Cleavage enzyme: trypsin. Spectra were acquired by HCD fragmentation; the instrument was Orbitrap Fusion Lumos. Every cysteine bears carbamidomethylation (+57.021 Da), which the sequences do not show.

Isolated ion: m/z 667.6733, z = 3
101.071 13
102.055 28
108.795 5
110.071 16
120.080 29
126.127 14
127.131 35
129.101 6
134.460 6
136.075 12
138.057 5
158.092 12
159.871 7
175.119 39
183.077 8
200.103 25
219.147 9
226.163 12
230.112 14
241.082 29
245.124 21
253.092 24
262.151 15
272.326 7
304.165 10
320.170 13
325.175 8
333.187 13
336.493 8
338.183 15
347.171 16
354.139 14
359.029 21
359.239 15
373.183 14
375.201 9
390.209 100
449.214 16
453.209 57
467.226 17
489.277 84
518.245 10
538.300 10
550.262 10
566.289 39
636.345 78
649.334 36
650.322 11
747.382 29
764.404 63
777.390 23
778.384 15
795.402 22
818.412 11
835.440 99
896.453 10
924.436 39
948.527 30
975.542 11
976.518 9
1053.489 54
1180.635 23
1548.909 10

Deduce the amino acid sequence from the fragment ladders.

The 3+ precursor at m/z 667.6733 corresponds to a neutral mass of 1999.998 Da.

y fragments, read from the C-terminus, starting with one water and one proton (19.018):
y1 175.119: +156.101 = R
y2 262.151: +87.032 = S
y3 333.187: +71.036 = A
y4 390.209: +57.022 = G
y5 489.277: +99.068 = V
y6 636.345: +147.068 = F
y7 764.404: +128.059 = Q
y8 835.440: +71.036 = A
y9 948.527: +113.087 = L/I
Subtract the last y ion from the whole peptide (MH+): 1052.48 = a stretch that the mass alone does not identify

b ladder, read from the N-terminal end, beginning with a proton (1.007):
b 338.183: +337.176 = a stretch that the mass alone does not identify
b 453.209: +115.026 = D
b 566.289: +113.080 = L/I
b 795.402: +229.113 = maybe Q + T; order not shown
b 924.436: +129.034 = E
b 1053.489: +129.053 = E

Result: [gap 337.176]DL[gap 229.113]EELAQFVGASR, incomplete where a mass is shown. Read L as L or I.

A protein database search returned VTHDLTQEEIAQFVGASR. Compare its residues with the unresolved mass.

- VTH: calculated 337.175, observed 337.176
- TQ: calculated 229.106, observed 229.113
Whole peptide: calculated 1999.996 Da, measured 1999.998.

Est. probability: 99%
Assignments:
101.071: Q immonium
102.055: E immonium
110.071: H immonium
120.080: F immonium
158.092: y1-17
175.119: y1
200.103: int AQ
230.112: int TQ
245.124: y2-17
253.092: int HD
262.151: y2
304.165: int FVG
320.170: b3-18
333.187: y3
338.183: b3
347.171: int AQF
354.139: int THD
373.183: y4-17
375.201: int QFV
390.209: y4
453.209: b4
467.226: int THDL
489.277: y5
518.245: b9-18^2+
538.300: a5
566.289: b5
636.345: y6
649.334: b6-18
747.382: y7-17
764.404: y7
777.390: b7-18
795.402: b7
818.412: y8-17
835.440: y8
924.436: b8
948.527: y9
1053.489: b9